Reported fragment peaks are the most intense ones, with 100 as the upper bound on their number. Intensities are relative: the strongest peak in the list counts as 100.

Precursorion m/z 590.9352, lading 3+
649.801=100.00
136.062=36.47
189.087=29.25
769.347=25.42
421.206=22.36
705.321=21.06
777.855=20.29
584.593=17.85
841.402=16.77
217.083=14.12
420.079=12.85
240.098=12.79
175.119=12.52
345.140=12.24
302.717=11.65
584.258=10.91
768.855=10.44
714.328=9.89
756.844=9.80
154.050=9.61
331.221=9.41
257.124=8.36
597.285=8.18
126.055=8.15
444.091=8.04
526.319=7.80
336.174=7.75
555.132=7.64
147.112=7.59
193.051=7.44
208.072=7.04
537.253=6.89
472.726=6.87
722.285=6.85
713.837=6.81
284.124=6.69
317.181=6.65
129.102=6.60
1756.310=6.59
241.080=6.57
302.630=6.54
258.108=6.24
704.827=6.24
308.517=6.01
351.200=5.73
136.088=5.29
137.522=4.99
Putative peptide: SEQQPQEEEEPERR (prob. 0.99)
Mods: none; Elemental formula: C70H111N23O31; Order not shown by the fragments: S1-E2, P5-Q6, E8-E12
Fragment assignments: 649.801 (y10 2+), 189.087 (a2), 769.347 (y12-NH3 2+), 705.321 (y11-NH3 2+), 777.855 (y12 2+), 217.083 (b2), 240.098 (int(EQ-H2O)), 175.119 (y1), 345.140 (b3), 768.855 (y12-H2O 2+), 714.328 (y11 2+ M+1), 331.221 (y2), 257.124 (int(QQ)), 537.253 (y8 2+), 472.726 (y7 2+), 713.837 (y11 2+), 258.108 (int(EQ)), 704.827 (y11-H2O 2+)

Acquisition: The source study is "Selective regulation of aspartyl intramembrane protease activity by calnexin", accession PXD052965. The sample was prepared from Mus musculus. The study characterises the in vivo interactome of the testis-specific intramembrane protease SPPL2c. SPPL2c complexes were immunoprecipitated with anti-SPPL2c beads from testis lysates of wild type and SPPL2c-deficient mice and analysed by label-free LC-MS/MS to find co-purified partners. For digestion, trypsin was used. The mass spectrometer was Q Exactive HF.